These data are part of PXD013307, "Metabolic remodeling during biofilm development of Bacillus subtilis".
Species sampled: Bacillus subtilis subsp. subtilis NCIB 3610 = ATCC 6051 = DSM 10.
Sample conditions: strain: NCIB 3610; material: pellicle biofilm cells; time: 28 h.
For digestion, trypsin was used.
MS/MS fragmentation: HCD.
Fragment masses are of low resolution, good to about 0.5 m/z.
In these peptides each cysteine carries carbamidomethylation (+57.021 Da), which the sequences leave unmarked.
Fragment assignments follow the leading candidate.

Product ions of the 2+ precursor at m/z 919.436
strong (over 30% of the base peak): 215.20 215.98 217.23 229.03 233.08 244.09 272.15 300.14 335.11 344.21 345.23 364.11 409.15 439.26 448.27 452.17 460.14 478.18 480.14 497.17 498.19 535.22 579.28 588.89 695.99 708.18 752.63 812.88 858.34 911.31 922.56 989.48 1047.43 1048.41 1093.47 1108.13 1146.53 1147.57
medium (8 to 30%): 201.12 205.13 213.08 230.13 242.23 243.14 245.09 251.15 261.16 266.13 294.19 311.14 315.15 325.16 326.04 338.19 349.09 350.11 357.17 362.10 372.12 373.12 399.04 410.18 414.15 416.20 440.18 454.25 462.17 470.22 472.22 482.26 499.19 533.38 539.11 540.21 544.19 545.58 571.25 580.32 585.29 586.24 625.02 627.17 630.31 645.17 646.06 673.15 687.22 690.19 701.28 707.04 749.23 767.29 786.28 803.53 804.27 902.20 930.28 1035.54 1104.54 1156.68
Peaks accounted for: 294.19 b3-H2O, 462.17 y4, 480.14 b5-NH3, 497.17 b5, 533.38 y5, 540.21 a6, 767.29 y7
Assignment: [-17.0265]-QISQGAGADLFFSAAEDK [probable]
Formula: C81H120N20O29; Theoretical neutral mass: 1836.8530 Da; Cleavages seen: 4 of 17; Protein's organism: Bacillus subtilis; Observed mass: 1836.857 Da; Order not shown by the fragments: Q1-G5, A6-F11, F12-S13, A15-K18